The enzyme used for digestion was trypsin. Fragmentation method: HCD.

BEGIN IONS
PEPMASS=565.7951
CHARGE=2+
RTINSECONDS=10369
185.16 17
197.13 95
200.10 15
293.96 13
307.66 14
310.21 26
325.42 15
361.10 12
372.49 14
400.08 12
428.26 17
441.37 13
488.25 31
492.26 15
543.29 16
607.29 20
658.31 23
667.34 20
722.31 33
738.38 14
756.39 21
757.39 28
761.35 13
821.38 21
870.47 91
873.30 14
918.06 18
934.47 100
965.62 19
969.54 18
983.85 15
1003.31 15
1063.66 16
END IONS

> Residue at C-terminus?
It is arginine (R).

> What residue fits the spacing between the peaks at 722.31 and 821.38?
A difference of 99.07 is observed; it matches valine (V), residue mass 99.07.

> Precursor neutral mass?
Neutral mass = 2 × (m/z − 1.00728) = 1129.576 Da.

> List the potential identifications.
PVLVDDGM(ox)IR
Assignment confidence: almost certain, 99%

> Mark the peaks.
934.47: y8
197.13: b2
870.47: y8-CH4SO
722.31: y6
757.39: y7-CH4SO
310.21: b3
658.31: y6-CH4SO
821.38: y7
607.29: y5
969.54: y9-CH4SO
428.26: y4-CH4SO
543.29: y5-CH4SO
492.26: y4

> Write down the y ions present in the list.
y4, y5, y6, y7 and y8.

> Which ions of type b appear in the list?
b2 and b3.